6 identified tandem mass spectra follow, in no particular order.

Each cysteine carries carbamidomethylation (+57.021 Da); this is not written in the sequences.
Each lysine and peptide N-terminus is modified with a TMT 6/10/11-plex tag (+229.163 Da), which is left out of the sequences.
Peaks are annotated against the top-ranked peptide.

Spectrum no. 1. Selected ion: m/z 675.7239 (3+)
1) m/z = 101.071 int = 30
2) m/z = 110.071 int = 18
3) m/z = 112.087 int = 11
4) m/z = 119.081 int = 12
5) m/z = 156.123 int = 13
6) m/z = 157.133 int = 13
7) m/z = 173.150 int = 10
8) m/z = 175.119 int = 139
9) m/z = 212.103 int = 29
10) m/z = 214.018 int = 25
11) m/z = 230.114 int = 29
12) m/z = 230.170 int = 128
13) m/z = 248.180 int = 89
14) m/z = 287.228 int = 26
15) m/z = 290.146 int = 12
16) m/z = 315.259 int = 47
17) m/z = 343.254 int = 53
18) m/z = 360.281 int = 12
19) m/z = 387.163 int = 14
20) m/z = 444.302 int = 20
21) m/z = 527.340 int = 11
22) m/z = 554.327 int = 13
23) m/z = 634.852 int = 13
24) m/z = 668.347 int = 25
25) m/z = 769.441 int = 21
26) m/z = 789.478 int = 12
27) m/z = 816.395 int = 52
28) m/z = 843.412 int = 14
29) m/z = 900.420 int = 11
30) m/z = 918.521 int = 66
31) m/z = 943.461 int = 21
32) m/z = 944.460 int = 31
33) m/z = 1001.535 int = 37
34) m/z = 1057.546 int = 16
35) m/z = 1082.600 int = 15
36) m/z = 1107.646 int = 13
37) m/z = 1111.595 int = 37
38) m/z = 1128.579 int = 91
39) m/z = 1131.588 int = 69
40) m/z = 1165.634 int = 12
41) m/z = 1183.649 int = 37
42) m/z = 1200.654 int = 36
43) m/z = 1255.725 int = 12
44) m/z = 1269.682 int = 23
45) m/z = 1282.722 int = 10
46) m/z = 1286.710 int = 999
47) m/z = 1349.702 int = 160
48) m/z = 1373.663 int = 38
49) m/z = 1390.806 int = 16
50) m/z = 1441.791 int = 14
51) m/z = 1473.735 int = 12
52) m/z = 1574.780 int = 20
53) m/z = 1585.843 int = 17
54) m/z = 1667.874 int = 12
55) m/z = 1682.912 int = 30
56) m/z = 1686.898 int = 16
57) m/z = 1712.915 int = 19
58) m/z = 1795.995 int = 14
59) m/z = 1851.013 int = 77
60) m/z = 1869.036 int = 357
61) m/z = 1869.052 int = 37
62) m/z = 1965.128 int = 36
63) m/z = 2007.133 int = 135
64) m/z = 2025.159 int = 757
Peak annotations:
175.119 y_1
789.478 y_4
918.521 y_5
1390.806 y_7
1682.912 y_9
343.254 b_1
1107.646 b_5
554.327 b_5^2
315.259 a_1
2025.159 prec
101.071 imm(Q)
112.087 imm(R-NH3)
230.170 tag ion
Best match: IYEKDEEKQR
Estimated confidence: very likely
Alternatives: none in contention

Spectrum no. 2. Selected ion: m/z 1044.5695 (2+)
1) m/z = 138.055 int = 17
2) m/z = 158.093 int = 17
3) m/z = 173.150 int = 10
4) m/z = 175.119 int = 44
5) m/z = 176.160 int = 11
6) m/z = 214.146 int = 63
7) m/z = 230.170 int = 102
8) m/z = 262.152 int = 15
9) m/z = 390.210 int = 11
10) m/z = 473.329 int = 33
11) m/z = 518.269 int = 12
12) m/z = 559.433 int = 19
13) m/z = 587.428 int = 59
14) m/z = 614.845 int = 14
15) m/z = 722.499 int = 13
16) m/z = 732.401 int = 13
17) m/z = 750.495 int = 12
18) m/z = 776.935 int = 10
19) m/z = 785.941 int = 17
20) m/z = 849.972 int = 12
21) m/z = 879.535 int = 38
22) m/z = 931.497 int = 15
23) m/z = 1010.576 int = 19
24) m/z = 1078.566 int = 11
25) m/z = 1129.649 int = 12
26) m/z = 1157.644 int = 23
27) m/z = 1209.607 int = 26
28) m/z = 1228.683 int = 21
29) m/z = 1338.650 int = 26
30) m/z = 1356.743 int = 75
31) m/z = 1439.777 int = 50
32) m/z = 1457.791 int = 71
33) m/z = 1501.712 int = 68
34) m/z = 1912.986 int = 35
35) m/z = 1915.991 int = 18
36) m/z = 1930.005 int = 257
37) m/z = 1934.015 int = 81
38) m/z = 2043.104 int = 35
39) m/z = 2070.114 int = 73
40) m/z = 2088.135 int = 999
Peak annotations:
175.119 y_1
262.152 y_2
390.210 y_3
518.269 y_4
732.401 y_6
931.497 y_8
1078.566 y_9
1209.607 y_10
1338.650 y_11
1501.712 y_12
587.428 b_1
750.495 b_2
879.535 b_3
1010.576 b_4
1157.644 b_5
1228.683 b_6
614.845 b_6^2
1356.743 b_7
1457.791 b_8
785.941 b_9^2
849.972 b_10^2
158.093 y_1-NH3
1439.777 b_8-H2O
776.935 b_9-H2O^2
559.433 a_1
722.499 a_2
1129.649 a_5
2088.135 prec
230.170 tag ion
Best match: KYEMFAQTLQQSR
Estimated confidence: near certain
Alternatives: none in contention

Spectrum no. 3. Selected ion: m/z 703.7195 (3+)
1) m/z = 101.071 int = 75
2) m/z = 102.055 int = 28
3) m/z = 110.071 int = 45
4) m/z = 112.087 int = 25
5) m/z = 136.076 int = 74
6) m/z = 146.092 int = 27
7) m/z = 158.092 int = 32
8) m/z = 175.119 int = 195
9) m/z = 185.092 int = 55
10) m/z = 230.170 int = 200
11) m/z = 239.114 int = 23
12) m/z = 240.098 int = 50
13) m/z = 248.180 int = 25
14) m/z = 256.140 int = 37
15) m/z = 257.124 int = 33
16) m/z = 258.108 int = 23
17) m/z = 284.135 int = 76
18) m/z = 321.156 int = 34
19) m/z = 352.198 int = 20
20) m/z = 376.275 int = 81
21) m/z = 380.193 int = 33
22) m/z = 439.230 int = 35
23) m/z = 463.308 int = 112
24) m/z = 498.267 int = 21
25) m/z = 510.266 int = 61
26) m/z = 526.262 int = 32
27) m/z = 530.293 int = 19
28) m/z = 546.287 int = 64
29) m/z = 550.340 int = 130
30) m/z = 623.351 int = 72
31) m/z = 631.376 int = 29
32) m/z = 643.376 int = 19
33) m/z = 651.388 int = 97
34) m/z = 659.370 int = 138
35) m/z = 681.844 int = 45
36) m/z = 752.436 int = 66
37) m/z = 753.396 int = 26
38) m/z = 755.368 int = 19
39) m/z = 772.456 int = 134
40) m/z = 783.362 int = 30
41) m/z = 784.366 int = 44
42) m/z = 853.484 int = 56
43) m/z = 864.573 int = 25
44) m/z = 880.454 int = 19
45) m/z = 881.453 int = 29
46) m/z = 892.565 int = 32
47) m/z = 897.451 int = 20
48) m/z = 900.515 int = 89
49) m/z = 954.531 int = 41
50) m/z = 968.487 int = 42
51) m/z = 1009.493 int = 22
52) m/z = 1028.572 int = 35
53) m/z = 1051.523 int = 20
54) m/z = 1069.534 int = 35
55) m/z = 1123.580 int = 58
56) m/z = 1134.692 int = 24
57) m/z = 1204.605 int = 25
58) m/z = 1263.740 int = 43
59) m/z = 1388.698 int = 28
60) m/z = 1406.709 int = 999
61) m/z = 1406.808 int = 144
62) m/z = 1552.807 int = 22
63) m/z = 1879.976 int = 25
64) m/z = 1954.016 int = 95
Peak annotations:
175.119 y_1
892.565 b_4
1134.692 b_6
1263.740 b_7
1552.807 b_9
158.092 y_1-NH3
864.573 a_4
102.055 imm(E)
112.087 imm(R-NH3)
136.076 imm(Y)
230.170 tag ion
Best match: AKAYLEEECPATLR
Estimated confidence: very likely
Alternatives: none in contention

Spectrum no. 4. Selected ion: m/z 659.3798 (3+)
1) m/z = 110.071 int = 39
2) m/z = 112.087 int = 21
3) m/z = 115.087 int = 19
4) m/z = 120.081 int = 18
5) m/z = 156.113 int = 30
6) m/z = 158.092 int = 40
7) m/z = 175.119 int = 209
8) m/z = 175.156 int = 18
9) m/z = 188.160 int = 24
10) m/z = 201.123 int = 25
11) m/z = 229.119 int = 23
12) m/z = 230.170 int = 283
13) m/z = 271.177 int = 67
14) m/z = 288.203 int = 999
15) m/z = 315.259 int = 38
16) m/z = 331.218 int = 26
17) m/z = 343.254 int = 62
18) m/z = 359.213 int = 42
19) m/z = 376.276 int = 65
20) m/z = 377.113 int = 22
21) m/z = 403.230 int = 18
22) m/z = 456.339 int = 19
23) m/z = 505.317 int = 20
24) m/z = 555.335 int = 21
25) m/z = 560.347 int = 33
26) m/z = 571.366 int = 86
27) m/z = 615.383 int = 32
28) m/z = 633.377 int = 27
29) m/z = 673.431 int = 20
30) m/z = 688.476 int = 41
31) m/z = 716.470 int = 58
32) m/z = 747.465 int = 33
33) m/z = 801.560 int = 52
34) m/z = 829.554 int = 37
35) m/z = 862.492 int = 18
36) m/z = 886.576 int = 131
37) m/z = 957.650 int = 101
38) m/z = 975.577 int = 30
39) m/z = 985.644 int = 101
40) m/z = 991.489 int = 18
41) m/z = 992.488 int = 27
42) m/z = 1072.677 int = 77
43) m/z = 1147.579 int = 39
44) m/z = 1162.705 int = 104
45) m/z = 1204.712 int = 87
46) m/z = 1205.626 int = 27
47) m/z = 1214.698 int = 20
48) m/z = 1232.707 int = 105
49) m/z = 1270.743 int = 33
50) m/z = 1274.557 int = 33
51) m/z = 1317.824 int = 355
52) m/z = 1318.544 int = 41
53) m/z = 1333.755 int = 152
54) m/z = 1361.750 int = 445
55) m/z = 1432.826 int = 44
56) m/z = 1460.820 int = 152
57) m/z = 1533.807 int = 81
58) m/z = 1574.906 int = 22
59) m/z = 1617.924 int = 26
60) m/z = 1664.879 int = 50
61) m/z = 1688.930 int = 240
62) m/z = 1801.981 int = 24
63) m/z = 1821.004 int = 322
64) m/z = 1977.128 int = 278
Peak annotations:
175.119 y_1
288.203 y_2
403.230 y_3
615.383 y_5
991.489 y_8
1147.579 y_10
1617.924 y_12
359.213 b_1
716.470 b_2
829.554 b_3
886.576 b_4
985.644 b_5
1072.677 b_6
1232.707 b_7
1361.750 b_8
1460.820 b_9
1688.930 b_11
158.092 y_1-NH3
271.177 y_2-NH3
1214.698 b_7-H2O
331.218 a_1
688.476 a_2
801.560 a_3
957.650 a_5
1204.712 a_7
1333.755 a_8
1432.826 a_9
201.123 internal EV-CO
229.119 internal EV
377.113 internal SCE
112.087 imm(R-NH3)
230.170 tag ion
Best match: EKLGVSCEVIDLR
Estimated confidence: near certain
Alternatives: none in contention

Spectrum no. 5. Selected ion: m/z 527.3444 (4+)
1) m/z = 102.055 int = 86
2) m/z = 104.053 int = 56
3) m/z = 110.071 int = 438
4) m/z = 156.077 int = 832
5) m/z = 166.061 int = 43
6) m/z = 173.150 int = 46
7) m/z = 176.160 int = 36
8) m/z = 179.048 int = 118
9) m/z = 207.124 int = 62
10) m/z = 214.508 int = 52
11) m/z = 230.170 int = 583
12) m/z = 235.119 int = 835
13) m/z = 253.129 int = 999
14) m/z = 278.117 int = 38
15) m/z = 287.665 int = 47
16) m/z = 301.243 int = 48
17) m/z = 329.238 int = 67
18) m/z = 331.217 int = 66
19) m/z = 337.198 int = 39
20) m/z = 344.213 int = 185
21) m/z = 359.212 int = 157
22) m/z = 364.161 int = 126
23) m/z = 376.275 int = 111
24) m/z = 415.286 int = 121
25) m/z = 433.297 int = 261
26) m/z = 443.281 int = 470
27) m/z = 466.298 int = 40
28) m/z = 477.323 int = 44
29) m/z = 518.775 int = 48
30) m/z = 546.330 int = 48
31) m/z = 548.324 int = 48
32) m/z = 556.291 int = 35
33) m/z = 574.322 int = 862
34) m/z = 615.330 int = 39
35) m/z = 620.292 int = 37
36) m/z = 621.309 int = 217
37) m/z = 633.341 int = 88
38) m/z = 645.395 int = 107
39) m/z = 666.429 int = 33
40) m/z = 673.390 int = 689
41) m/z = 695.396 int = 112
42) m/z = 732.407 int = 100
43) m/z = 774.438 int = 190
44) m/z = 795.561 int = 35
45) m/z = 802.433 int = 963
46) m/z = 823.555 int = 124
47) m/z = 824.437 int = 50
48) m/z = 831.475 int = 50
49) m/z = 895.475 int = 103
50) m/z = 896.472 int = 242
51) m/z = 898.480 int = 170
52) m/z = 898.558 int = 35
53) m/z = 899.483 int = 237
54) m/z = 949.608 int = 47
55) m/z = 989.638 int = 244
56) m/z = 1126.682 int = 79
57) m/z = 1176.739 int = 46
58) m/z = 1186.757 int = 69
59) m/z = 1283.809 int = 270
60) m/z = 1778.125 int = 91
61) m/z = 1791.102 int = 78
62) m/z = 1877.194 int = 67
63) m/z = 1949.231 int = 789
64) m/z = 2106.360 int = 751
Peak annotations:
376.275 y_1
1186.757 y_6
1283.809 y_7
1778.125 y_9
329.238 b_1
466.298 b_2
823.555 b_3
301.243 a_1
795.561 a_3
2106.360 prec
102.055 imm(E)
110.071 imm(H)
230.170 tag ion
Best match: VHKPPKVQEK
Estimated confidence: very likely
Alternatives: none in contention

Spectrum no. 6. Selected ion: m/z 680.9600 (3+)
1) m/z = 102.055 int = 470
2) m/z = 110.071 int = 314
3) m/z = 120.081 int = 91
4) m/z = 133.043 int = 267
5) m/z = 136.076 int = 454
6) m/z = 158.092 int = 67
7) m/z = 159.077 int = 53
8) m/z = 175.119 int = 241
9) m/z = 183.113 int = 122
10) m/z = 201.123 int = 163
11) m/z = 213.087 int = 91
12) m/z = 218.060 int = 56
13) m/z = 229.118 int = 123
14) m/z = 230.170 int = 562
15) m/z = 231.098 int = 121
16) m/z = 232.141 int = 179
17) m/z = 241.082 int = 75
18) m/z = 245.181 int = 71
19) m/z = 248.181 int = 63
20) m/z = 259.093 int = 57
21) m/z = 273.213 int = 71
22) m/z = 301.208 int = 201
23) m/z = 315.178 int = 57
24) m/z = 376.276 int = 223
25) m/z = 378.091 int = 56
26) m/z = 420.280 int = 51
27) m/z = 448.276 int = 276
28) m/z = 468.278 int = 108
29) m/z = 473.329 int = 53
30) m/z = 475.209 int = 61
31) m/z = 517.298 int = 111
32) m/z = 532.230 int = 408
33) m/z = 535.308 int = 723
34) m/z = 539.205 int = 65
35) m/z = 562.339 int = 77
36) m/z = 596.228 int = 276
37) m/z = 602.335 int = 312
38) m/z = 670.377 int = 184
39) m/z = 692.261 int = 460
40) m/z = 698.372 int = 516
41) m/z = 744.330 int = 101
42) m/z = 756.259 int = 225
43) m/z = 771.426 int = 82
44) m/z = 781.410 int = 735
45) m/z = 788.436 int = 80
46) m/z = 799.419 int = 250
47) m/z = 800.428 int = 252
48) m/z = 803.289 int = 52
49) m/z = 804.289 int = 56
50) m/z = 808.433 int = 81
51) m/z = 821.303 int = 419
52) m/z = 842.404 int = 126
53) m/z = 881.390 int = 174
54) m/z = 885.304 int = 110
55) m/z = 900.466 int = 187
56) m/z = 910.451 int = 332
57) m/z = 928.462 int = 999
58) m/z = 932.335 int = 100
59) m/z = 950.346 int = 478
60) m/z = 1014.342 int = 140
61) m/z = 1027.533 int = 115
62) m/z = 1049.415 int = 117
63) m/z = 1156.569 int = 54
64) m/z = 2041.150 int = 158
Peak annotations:
175.119 y_1
232.141 y_2
539.205 y_4
596.228 y_5
756.259 y_6
885.304 y_7
1014.342 y_8
301.208 b_1
448.276 b_2
535.308 b_3
698.372 b_4
799.419 b_5
928.462 b_6
1027.533 b_7
1156.569 b_8
158.092 y_1-NH3
315.178 y_3-CH4SO
475.209 y_4-CH4SO
532.230 y_5-CH4SO
692.261 y_6-CH4SO
821.303 y_7-CH4SO
950.346 y_8-CH4SO
1049.415 y_9-CH4SO
517.298 b_3-H2O
781.410 b_5-H2O
910.451 b_6-H2O
273.213 a_1
420.280 a_2
670.377 a_4
771.426 a_5
900.466 a_6
201.123 internal EV-CO
213.087 internal TE-H2O
218.060 internal CG
229.118 internal EV
231.098 internal TE
241.082 internal EE-H2O
259.093 internal EE
378.091 internal CGC
102.055 imm(E)
120.081 imm(F)
133.043 imm(C(cam))
136.076 imm(Y)
230.170 tag ion
800.428 b_5 M+1
Best match: AFSYTEVEECGCM[+15.9949]GR
Estimated confidence: near certain
Alternatives: none in contention

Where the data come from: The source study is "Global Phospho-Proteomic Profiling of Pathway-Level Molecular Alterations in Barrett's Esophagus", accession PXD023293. The biological source of the sample is Homo sapiens. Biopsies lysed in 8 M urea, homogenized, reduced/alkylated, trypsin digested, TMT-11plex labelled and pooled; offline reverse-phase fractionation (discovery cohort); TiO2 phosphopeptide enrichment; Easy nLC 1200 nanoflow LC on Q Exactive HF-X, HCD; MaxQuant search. Proteolytic enzyme: trypsin. MS used: Q Exactive HF-X. Charge deconvolution was applied to those fragments whose charge was readable.